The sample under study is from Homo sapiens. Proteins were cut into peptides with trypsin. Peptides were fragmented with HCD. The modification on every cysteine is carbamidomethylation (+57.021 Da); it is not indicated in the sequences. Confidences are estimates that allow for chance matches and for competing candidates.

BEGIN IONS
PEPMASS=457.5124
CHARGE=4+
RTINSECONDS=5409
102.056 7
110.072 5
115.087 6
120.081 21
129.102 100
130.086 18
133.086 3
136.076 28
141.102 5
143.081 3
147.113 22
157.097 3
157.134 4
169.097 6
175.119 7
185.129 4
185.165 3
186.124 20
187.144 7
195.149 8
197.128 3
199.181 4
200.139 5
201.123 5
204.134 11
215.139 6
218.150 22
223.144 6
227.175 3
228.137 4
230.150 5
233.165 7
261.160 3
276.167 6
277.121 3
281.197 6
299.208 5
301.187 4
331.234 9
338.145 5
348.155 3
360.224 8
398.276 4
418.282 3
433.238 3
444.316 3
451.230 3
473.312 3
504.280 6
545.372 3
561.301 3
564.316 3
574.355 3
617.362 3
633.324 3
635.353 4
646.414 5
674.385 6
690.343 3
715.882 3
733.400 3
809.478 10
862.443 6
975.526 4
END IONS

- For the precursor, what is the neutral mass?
  Result 1826.020 Da; calc: (m/z − 1.00728) × 4.

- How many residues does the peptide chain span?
  Peptide length = 16 residues.

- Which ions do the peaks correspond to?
  m/z 147.11: y1 +K
m/z 218.15: y2 +A
m/z 331.23: y3 +I
m/z 444.32: y4 +L
m/z 545.37: y5 +T
m/z 646.41: y6 +T
m/z 809.48: y7 +Y
m/z 157.10: b2 +VG
m/z 398.28: b4 +KL
m/z 674.39: b6 +FE
m/z 130.09: y1-NH3
m/z 200.14: y2-H2O
m/z 201.12: y2-NH3
m/z 633.32: b11-NH3^2
m/z 129.10: a2
m/z 157.13: int. IA-CO
m/z 185.13: int. IA
m/z 186.12: int. GK
m/z 187.14: int. TL-CO
m/z 197.13: int. TL-H2O
m/z 199.18: int. LI-CO
m/z 215.14: int. TL
m/z 227.18: int. LI
m/z 230.15: int. TK
m/z 233.17: int. LF-CO
m/z 261.16: int. LF
m/z 299.21: int. GKL
m/z 102.06: E immonium
m/z 120.08: F immonium
m/z 136.08: Y immonium

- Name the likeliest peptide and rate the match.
  VGKLFEDTKYTTLIAK (99%)

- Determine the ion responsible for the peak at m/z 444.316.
  What appears at m/z 444.316 is y4, namely the last 4 residues (LIAK), charge 1+.

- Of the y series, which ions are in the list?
  y1, y2, y3, y4, y5, y6 and y7.

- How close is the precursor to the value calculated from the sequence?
  Calculation gives m/z 457.5120, hence an error of +0.8 ppm.